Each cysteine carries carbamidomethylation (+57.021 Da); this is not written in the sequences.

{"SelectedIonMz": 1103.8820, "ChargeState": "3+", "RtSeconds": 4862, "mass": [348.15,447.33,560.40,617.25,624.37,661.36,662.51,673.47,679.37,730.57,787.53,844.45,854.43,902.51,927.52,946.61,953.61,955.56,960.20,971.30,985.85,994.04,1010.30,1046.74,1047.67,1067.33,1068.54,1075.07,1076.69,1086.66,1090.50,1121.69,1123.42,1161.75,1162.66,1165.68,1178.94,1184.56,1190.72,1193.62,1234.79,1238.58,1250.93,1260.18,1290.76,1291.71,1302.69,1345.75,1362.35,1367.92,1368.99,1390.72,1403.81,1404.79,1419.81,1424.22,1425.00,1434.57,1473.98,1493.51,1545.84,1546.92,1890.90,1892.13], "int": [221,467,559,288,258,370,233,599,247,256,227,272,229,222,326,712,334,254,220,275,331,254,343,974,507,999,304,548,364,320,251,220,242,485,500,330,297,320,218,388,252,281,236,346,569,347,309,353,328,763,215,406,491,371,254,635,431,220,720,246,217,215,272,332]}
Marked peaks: y3+ +NSK at 348.15, y4+ +V at 447.33, y5+ +I at 560.40, y6+ +L at 673.47, y9+ +PYI at 1046.74, y10+ +D at 1161.75, y11+ +E at 1290.76, y12+ +L at 1403.81, y14++ +AV at 787.53, b8+ at 927.52, b18++ at 1010.30, b19++ +E at 1075.07, y17-H2O++ at 960.20, y9+ M+1 at 1047.67, y11+ M+1 at 1291.71, y12+ M+1 at 1404.79
Sequence: GYISPYFVTDTESM(+15.99)EAVLEDPYILIVNSK
P(correct): 90%
Could also be: -
Calculated mass: 3308.6050 Da
Matched intensity: 31%
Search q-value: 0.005
Protein: Chaperonin GroEL (groEL, U1F8I4)
Taxon: Cutibacterium granulosum

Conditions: Sample source (organism): Cutibacterium granulosum DSM 20700. The enzyme used for digestion was trypsin. Instrument: Orbitrap Fusion Lumos (fragmentation by CID). MS2 resolution: low (0.5 m/z tolerance).